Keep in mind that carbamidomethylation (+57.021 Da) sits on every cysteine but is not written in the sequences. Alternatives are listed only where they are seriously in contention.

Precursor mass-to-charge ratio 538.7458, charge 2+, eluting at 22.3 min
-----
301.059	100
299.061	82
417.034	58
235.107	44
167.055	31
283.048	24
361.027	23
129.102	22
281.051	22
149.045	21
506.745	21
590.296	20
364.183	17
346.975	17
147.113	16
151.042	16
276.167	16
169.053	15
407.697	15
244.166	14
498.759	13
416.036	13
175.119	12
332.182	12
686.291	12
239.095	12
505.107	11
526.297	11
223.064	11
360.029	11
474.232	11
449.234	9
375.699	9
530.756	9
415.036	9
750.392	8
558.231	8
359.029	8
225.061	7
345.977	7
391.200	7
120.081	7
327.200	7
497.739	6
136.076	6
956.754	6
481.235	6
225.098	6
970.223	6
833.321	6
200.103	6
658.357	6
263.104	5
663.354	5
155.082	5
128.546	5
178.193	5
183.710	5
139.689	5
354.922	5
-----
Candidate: DFSHAQM(ox)PK, 99%
Molecular formula: C46H69N13O15S
Error: +1.3 ppm
Explained intensity: 31%
Bond coverage: 8 of 8
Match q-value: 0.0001
Taxon: Entamoeba histolytica
Observed mass: 1075.477 Da
Fragment assignments: 120.08 [F immonium] | 129.10 [y1-H2O] | 147.11 [y1] | 235.11 [a2] | 244.17 [y2] | 263.10 [b2] | 327.20 [y3-CH4SO] | 332.18 [y6-CH4SO^2] | 364.18 [y6^2] | 375.70 [y7-CH4SO^2] | 391.20 [y3] | 407.70 [y7^2] | 449.23 [y8-CH4SO^2] | 481.24 [y8^2] | 506.75 [parent-CH4SO^2] | 526.30 [y5-CH4SO] | 558.23 [b5] | 590.30 [y5] | 663.35 [y6-CH4SO] | 686.29 [b6] | 750.39 [y7-CH4SO] | 833.32 [b7]

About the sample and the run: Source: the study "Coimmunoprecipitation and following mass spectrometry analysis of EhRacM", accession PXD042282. Organism of origin: Entamoeba histolytica HM-1:IMSS. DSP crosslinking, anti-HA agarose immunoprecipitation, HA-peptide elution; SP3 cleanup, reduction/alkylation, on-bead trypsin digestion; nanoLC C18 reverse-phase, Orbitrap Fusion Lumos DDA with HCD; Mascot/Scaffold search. Conditions of this sample: strain: HM-1:IMSS; material: trophozoites; genotype: HA-EhRacM overexpression; treatment: DSP crosslinking; medium: BIS medium; extract: anti-HA co-immunoprecipitation eluate. Peptides were generated by digestion with trypsin. Source instrument: Orbitrap Fusion Lumos.